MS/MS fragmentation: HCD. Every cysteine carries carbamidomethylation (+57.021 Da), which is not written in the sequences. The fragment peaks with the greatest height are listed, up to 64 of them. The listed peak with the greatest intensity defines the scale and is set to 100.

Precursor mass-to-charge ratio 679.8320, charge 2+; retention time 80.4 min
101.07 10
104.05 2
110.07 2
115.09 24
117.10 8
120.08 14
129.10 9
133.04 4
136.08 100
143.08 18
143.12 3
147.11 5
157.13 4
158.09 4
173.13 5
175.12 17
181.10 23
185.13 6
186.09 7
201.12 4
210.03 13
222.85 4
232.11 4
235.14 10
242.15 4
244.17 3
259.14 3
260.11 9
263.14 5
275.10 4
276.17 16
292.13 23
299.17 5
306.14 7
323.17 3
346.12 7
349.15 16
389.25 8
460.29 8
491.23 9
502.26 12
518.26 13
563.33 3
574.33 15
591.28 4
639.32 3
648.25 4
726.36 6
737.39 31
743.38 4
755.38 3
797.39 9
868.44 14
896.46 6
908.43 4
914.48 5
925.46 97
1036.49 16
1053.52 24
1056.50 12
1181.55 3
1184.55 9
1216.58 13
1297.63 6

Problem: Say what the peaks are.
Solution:
175.12  y1 +R
276.17  y2 +T
389.25  y3 +I
460.29  y4 +A
574.33  y5 +N
737.39  y6 +Y
868.44  y7 +M
925.46  y8 +G
1053.52  y9 +Q
1216.58  y10 +Y
143.08  b1 +[Carbamyl]-V
306.14  b2 +Y
491.23  b4 +QG
1184.55  b10
158.09  y1-NH3
259.14  y2-NH3
908.43  y8-NH3
1036.49  y9-NH3
518.26  y9-H2O^2
115.09  a1
157.13  int AI-CO
185.13  int AI
186.09  int QG
292.13  int YQ
299.17  int NAI
349.15  int YQG
101.07  Q immonium
104.05  M immonium
136.08  Y immonium

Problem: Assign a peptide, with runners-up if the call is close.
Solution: [Carbamyl]-VYQGMYNAITR
Estimated confidence: 99%

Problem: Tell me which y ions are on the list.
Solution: y1, y2, y3, y4, y5, y6, y7, y8, y9 and y10.

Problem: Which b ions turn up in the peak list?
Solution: b1, b2, b4 and b10.

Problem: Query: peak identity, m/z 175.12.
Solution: m/z 175.12 corresponds to y1, i.e. the last residue (R), charge 1+.

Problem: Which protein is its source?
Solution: Aldo-keto reductase family 7 member A3 (AKR7A3, O95154), residues 167 to 177.